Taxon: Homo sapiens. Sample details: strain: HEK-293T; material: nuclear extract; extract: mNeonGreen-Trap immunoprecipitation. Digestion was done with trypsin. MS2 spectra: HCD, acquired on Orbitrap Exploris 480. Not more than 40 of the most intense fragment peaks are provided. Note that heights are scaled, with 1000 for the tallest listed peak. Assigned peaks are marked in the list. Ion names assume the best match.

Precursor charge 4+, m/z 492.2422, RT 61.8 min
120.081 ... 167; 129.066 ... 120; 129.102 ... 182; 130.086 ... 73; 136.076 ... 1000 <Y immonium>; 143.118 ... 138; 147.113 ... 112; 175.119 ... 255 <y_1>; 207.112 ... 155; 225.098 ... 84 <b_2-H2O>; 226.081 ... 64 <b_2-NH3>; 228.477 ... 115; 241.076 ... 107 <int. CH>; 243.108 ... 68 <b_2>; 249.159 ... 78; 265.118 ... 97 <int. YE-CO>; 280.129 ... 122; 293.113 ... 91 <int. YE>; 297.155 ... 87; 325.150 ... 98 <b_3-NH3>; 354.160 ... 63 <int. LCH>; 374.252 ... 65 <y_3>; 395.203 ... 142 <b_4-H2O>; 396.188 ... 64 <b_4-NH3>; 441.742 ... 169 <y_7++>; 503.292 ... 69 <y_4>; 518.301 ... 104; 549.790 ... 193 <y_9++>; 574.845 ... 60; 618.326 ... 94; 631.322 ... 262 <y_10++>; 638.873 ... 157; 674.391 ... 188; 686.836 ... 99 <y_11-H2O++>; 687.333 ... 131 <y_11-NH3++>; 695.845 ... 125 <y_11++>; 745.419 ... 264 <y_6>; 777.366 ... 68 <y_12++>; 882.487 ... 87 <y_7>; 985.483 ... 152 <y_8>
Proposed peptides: {"QNVAYEYLCHLEEAKR": "secure"}
Modifications: none
Formula: C86H132N24O27S
Theoretical neutral mass: 1964.9414 Da
Precursor mass error: -0.9 ppm
Bonds covered: 11 of 15
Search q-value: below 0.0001
Protein match: Ras GTPase-activating-like protein IQGAP1 (IQGAP1, P46940)
Protein positions: 37-52
Precursor neutral mass: 1964.940 Da